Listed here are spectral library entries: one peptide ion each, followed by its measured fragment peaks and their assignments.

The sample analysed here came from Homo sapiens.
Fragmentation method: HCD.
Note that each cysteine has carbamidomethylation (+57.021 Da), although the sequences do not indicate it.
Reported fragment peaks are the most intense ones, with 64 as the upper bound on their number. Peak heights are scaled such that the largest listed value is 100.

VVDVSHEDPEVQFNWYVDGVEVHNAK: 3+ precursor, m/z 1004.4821
MZ 101.072 | int 16 | assignment immonium Q
MZ 110.072 | int 13 | assignment immonium H
MZ 120.081 | int 31 | assignment immonium F
MZ 129.102 | int 7 | assignment y1-18
MZ 130.065 | int 13
MZ 136.076 | int 17 | assignment immonium Y
MZ 147.113 | int 7 | assignment y1
MZ 159.092 | int 62 | assignment immonium W
MZ 171.150 | int 21 | assignment a2
MZ 199.145 | int 15 | assignment b2
MZ 227.103 | int 8 | assignment int. PE
MZ 228.135 | int 12 | assignment int. VQ
MZ 235.145 | int 8
MZ 252.110 | int 9 | assignment int. HN
MZ 262.119 | int 14 | assignment int. FN
MZ 273.135 | int 11 | assignment int. NW-28
MZ 301.130 | int 10 | assignment int. NW
MZ 314.171 | int 21 | assignment b3
MZ 322.155 | int 10
MZ 332.193 | int 22 | assignment y3
MZ 373.151 | int 7
MZ 390.178 | int 13 | assignment int. QFN
MZ 448.199 | int 8 | assignment int. FNW
MZ 452.225 | int 8 | assignment y4-17
MZ 454.231 | int 9 | assignment int. PEVQ
MZ 464.193 | int 8 | assignment int. NWY
MZ 469.170 | int 11 | assignment int. SHED
MZ 469.253 | int 58 | assignment y4
MZ 554.252 | int 18 | assignment b10(2+)
MZ 568.321 | int 29 | assignment y5
MZ 603.787 | int 13 | assignment b11(2+)
MZ 637.332 | int 7 | assignment b6
MZ 667.816 | int 18 | assignment b12(2+)
MZ 683.263 | int 9
MZ 697.364 | int 37 | assignment y6
MZ 736.362 | int 8
MZ 741.351 | int 11 | assignment b13(2+)
MZ 766.375 | int 27 | assignment b7
MZ 796.432 | int 8 | assignment y7
MZ 798.371 | int 7 | assignment b14(2+)
MZ 822.373 | int 7
MZ 850.405 | int 7
MZ 853.454 | int 66 | assignment y8
MZ 881.401 | int 85 | assignment b8
MZ 891.411 | int 27 | assignment b15(2+)
MZ 909.359 | int 9
MZ 921.446 | int 8
MZ 950.447 | int 10
MZ 968.481 | int 95 | assignment y9
MZ 1008.426 | int 13
MZ 1013.471 | int 7 | assignment b17-18(2+)
MZ 1050.524 | int 7 | assignment y10-17
MZ 1067.550 | int 100 | assignment y10
MZ 1107.497 | int 84 | assignment b10
MZ 1136.486 | int 9
MZ 1178.571 | int 11 | assignment a11
MZ 1206.566 | int 75 | assignment b11
MZ 1230.614 | int 83 | assignment y11
MZ 1334.625 | int 49 | assignment b12
MZ 1416.692 | int 27 | assignment y12
MZ 1481.691 | int 16 | assignment b13
MZ 1530.735 | int 19 | assignment y13
MZ 1595.738 | int 27 | assignment b14
MZ 1677.810 | int 9 | assignment y14
Est. probability: 0.99